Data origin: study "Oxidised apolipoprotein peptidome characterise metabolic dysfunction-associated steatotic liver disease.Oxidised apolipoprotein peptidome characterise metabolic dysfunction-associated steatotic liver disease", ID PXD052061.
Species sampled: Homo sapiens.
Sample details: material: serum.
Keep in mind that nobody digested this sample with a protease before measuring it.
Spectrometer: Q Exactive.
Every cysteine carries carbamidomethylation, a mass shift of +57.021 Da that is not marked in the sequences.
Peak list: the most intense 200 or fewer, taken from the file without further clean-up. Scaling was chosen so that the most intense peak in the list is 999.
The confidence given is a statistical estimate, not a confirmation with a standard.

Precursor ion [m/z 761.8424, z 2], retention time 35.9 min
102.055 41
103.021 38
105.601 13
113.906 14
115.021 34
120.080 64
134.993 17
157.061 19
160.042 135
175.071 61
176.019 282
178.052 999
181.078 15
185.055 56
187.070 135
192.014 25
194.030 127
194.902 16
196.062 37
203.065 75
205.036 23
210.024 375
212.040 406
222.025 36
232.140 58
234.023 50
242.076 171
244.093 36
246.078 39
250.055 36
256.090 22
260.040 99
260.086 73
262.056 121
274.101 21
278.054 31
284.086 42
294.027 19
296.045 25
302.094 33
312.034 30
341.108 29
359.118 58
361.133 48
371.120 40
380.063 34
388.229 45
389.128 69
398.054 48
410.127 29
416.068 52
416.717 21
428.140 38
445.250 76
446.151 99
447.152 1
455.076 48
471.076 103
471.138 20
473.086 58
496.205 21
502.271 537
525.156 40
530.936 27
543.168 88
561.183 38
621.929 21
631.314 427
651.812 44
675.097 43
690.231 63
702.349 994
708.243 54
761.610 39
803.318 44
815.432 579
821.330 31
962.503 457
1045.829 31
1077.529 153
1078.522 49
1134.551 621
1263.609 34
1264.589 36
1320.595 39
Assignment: DSGEGDFLAEGGGVRG
Confidence: 0.99
Lower-ranked matches: n/a
PTMs: none
Chemical formula: C62H95N19O26
Calculated mass: 1521.6696 Da
Precursor error: +0.4 ppm
Share of listed intensity explained: 59%
Cleavages seen: 12 of 15
From protein: Fibrinogen alpha chain (FGA, P02671)
Protein positions: 21-36
Species: Homo sapiens
Observed mass: 1521.670 Da
Order taken from the database: D1-S2, G13-V14, R15-G16
Matched peaks: 232.14 is y2, 388.23 is y4, 445.25 is y5, 502.27 is y6, 631.31 is y7, 702.35 is y8, 815.43 is y9, 962.50 is y10, 1077.53 is y11, 1134.55 is y12, 203.07 is b2, 260.09 is b3, 389.13 is b4, 446.15 is b5, 561.18 is b6, 708.24 is b7, 821.33 is b8, 651.81 is y14-H2O²⁺, 185.06 is b2-H2O, 242.08 is b3-H2O, 371.12 is b4-H2O, 428.14 is b5-H2O, 543.17 is b6-H2O, 690.23 is b7-H2O, 803.32 is b8-H2O, 175.07 is a2, 361.13 is a4, 187.07 is internal-GE, 244.09 is internal-GEG, 256.09 is internal-SGE-H2O, 274.10 is internal-SGE, 284.09 is internal-EGD-H2O, 302.09 is internal-EGD, 359.12 is internal-GEGD, 102.06 is immonium E, 120.08 is immonium F, 447.15 is b5 M+1